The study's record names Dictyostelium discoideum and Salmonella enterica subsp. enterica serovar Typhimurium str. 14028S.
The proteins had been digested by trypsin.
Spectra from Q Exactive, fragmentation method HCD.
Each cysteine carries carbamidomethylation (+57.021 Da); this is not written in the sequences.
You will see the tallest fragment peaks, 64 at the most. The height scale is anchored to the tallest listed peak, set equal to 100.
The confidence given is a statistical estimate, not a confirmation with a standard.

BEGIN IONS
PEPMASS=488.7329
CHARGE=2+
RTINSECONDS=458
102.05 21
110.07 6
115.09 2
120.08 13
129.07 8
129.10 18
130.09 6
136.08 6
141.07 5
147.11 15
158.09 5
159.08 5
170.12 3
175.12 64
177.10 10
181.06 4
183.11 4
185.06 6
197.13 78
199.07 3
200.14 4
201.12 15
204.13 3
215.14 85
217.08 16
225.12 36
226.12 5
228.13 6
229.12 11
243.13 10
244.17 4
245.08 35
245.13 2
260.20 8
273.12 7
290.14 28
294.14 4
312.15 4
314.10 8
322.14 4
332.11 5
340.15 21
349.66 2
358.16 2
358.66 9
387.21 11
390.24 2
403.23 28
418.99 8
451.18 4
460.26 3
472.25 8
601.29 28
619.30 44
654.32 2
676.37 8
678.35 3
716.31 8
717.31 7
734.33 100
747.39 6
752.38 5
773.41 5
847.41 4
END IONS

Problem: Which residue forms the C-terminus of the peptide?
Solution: Arginine [R].

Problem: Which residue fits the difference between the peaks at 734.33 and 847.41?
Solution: The distance between the peaks is 113.08, which fits the residue mass of leucine or isoleucine (L/I), 113.08.

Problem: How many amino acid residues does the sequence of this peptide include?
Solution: It contains 8 residues.

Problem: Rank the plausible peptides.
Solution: ELDESLDR (prob. 0.99)

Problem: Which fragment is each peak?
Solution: 734.33: y6; 215.14: a2; 175.12: y1; 619.30: y5; 225.12: b2-H2O; 245.08: DE internal; 290.14: y2; 403.23: y3; 601.29: y5-H2O; 102.05: a1; 340.15: b3-H2O; 217.08: ES internal; 201.12: SL internal; 229.12: LD internal; 243.13: b2; 358.66: y6-H2O++; 716.31: y6-H2O; 314.10: DES-H2O internal; 472.25: y4-H2O; 717.31: y6-NH3; 273.12: y2-NH3; 332.11: DES internal; 158.09: y1-NH3; 183.11: SL-H2O internal; 847.41: y7; 199.07: ES-H2O internal; 358.16: b3